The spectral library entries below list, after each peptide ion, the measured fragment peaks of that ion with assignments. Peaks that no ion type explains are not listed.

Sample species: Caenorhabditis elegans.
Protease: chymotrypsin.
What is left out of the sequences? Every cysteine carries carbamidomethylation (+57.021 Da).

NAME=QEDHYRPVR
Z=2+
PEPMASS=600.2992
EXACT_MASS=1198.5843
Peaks
110.071/5 = imm. H
175.119/23 = y(1)
230.114/3 = a(2)
240.098/3 = b(2)-H2O
253.094/3 = int. DH
354.214/4 = y(3)-NH3
355.126/6 = b(3)-H2O
371.241/17 = y(3)
492.185/3 = b(4)-H2O
493.170/6 = b(4)-NH3
510.316/7 = y(4)-NH3
673.380/14 = y(5)-NH3
690.406/4 = y(5)
810.439/18 = y(6)-NH3
812.336/4 = b(6)-NH3
827.465/100 = y(6)
829.360/3 = b(6)
925.466/9 = y(7)-NH3
942.493/15 = y(7)
997.486/7 = a(8)
1007.472/2 = b(8)-H2O
1025.484/8 = b(8)
1071.536/3 = y(8)
Probability correct: 99%

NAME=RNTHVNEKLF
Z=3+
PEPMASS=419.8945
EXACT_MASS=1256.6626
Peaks
120.081/95 = imm. F
166.086/63 = y(1)
255.132/37 = b(4)++
304.667/18 = b(5)++
344.204/18 = a(3)
372.199/23 = b(3)
481.263/67 = a(4)
509.258/100 = b(4)
580.333/25 = a(5)
608.327/17 = b(5)
722.370/52 = b(6)
823.417/19 = a(7)
851.413/51 = b(7)
1092.593/19 = b(9)
Probability correct: 99%

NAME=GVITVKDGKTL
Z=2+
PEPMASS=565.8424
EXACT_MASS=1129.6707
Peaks
129.102/94 = a(2)
132.102/10 = y(1)
157.097/35 = b(2)
186.124/10 = int. GK
215.140/38 = y(2)-H2O
228.171/9 = int. VK
233.150/42 = y(2)
270.182/24 = b(3)
301.151/14 = int. KDG
353.219/29 = b(4)-H2O
418.267/14 = y(4)
429.246/45 = int. KDGK
444.246/15 = int. TVKD
452.288/15 = b(5)-H2O
533.295/24 = y(5)
557.331/12 = precursor-NH3++
643.379/10 = y(6)-H2O
661.389/71 = y(6)
713.419/11 = b(7)
742.447/27 = y(7)-H2O
760.458/41 = y(7)
843.495/36 = y(8)-H2O
861.506/100 = y(8)
898.536/9 = b(9)
956.579/13 = y(9)-H2O
974.590/51 = y(9)
999.585/11 = b(10)
Probability correct: 99%